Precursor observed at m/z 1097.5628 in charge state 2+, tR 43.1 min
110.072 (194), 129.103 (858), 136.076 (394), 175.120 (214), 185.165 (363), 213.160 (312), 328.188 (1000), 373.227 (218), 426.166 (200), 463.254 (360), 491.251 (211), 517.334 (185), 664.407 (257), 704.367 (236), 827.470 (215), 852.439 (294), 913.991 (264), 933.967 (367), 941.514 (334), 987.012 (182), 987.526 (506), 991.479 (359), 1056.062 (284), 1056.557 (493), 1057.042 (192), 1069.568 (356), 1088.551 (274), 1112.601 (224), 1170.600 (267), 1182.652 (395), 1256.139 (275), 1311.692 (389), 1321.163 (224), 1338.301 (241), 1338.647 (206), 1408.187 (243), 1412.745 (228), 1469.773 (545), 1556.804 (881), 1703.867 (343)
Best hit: VLDYFSGTELQNYFEKLK - 99%
Modifications: none
Calculated mass: 2193.0994 Da
Bond coverage: 13 of 17
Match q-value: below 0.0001
Assignments: y4 = 517.334, y5 = 664.407, y6 = 827.470, y7 = 941.514, y8 = 1069.568, y9 = 1182.652, y10 = 1311.692, y11 = 1412.745, y12 = 1469.773, y13 = 1556.804, y14 = 1703.867, y14²⁺ = 852.439, y15²⁺ = 933.967, y16²⁺ = 991.479, b2 = 213.160, b3 = 328.188, b4 = 491.251, y1-H2O = 129.103, a2 = 185.165, a4 = 463.254, parent-H2O²⁺ = 1088.551, internal DYF = 426.166, imm Y = 136.076

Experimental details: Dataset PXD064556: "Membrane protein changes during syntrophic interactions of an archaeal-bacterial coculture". Organisms in this study: Nitratidesulfovibrio vulgaris str. Hildenborough and Methanococcus maripaludis S2. The sample: treatment: monoculture; material: whole cells; medium: CCMA medium, anaerobic, 37 °C; time: stationary phase. Digest: trypsin. The fragmentation method was HCD, and the measurements were made on Orbitrap Exploris 480.